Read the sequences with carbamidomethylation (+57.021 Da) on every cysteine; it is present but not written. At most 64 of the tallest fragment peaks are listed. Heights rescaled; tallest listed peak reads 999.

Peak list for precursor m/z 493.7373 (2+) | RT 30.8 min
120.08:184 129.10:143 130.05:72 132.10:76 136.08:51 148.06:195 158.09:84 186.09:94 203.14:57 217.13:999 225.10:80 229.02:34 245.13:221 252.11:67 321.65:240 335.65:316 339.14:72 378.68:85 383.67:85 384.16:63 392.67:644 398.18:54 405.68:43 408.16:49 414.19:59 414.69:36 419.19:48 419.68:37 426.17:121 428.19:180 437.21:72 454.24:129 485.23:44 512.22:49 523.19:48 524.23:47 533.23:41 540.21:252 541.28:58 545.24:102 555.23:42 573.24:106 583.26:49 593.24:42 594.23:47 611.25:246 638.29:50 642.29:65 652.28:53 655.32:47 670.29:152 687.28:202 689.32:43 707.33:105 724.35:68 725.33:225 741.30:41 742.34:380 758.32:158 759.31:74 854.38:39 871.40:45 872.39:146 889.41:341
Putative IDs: {"PFSNSHNAL": "near certain, 99%"}
Modified residues: none
Chemical formula: C43H63N13O14
Explained intensity: 62%
Backbone bonds with an ion: 8 of 8
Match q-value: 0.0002
Protein's organism: Homo sapiens
Peak assignments: [(120.08, "immonium F"), (132.10, "y1"), (158.09, "int(NA-CO)"), (186.09, "int(NA)"), (203.14, "y2"), (217.13, "a2"), (225.10, "int(SH)"), (245.13, "b2"), (252.11, "int(HN)"), (335.65, "b6²⁺"), (339.14, "int(NSH)"), (383.67, "b7-H2O²⁺"), (384.16, "b7-NH3²⁺"), (392.67, "b7²⁺"), (419.19, "b8-H2O²⁺"), (419.68, "b8-NH3²⁺"), (426.17, "int(SNSH)"), (428.19, "b8²⁺"), (437.21, "y4-NH3"), (454.24, "y4"), (485.23, "precursor-NH3²⁺"), (533.23, "b5"), (541.28, "y5"), (638.29, "y6-NH3"), (652.28, "b6-H2O"), (655.32, "y6"), (670.29, "b6"), (742.34, "y7"), (871.40, "y8-H2O"), (872.39, "y8-NH3"), (889.41, "y8")]

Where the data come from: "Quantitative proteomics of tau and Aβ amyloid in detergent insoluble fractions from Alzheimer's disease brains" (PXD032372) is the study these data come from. Taxon: Homo sapiens. Protein digestion was performed with Lys-N. The peptide ions were fragmented by HCD; the mass spectrometer was Orbitrap Eclipse.